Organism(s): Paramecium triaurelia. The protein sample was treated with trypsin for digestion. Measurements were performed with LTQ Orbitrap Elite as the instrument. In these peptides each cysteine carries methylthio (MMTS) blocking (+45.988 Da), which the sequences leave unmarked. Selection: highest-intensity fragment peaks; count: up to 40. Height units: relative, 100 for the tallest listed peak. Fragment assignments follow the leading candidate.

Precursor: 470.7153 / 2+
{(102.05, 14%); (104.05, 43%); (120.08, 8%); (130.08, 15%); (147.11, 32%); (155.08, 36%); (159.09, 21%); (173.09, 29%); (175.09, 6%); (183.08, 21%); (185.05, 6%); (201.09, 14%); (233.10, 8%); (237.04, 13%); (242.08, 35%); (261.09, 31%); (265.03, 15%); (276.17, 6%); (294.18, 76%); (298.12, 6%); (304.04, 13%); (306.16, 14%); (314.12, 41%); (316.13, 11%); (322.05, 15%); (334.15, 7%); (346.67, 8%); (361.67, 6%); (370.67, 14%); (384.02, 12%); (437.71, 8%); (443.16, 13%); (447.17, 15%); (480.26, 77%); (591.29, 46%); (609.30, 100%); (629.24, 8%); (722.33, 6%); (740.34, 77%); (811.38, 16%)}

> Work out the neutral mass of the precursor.
That works out to 939.416 Da: (m/z − 1.00728) × 2.

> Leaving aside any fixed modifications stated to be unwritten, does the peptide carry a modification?
No reportable modification.

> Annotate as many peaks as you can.
y1: 147.11
y2: 294.18
y3: 480.26
y4: 609.30
y5: 740.34
y5 2+: 370.67
y6: 811.38
b2: 201.09
y2-H2O: 276.17
y4-H2O: 591.29
y5-H2O: 722.33
y5-H2O 2+: 361.67
b2-H2O: 183.08
b3-H2O: 314.12
b4-H2O: 443.16
b5-H2O: 629.24
a1: 102.05
a2: 173.09
ME-CO internal: 233.10
ME internal: 261.09
EW-H2O internal: 298.12
WF-CO internal: 306.16
EW internal: 316.13
WF internal: 334.15
MEW internal: 447.17
imm M: 104.05
imm F: 120.08
imm W: 159.09

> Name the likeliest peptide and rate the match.
EAMEWFK, probability 99%

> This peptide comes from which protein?
60S ribosomal protein L11 (POCTA_138.1.T0890069, A0A8S1WDE0, Paramecium octaurelia), residues 186 to 192 (not unique: other genes encoding it, 4).

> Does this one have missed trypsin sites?
No site was missed.